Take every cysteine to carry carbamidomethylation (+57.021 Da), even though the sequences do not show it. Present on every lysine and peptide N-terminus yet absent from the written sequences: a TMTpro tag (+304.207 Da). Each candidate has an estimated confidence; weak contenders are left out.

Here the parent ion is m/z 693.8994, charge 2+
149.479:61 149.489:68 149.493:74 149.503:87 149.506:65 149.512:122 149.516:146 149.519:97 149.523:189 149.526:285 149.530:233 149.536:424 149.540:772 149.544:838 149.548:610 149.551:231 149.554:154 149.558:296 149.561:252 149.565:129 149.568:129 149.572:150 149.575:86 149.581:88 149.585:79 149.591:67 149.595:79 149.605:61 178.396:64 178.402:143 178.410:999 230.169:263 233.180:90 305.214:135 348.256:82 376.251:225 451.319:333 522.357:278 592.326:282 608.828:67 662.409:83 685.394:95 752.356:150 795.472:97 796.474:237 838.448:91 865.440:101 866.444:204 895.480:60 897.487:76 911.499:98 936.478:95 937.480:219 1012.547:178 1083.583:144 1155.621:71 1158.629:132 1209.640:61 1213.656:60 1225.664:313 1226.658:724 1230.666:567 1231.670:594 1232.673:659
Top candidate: ATDCIAK
Match probability: 45%
Close rivals: something unlisted, 55%
Identified fragments: 451.319 [y(1)] | 592.326 [b(3)] | 522.357 [y(2)] | 376.251 [b(1)] | 752.356 [b(4)] | 305.214 [cleaved tag] | 865.440 [b(5)] | 795.472 [y(4)] | 936.478 [b(6)] | 348.256 [a(1)]

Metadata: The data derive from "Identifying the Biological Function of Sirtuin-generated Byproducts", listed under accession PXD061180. Biological source: Homo sapiens. Sample details: strain: HCT116; material: cell lysate; extract: soluble fraction after 48-58 °C heat gradient; multiplexed treatments: water control, O-acetyl-ADP-ribose, ADP-ribose, nicotinamide, NAD, AMP (1 mM each). The peptides result from digestion with trypsin. MS instrument: Orbitrap Fusion Lumos | fragmentation: HCD.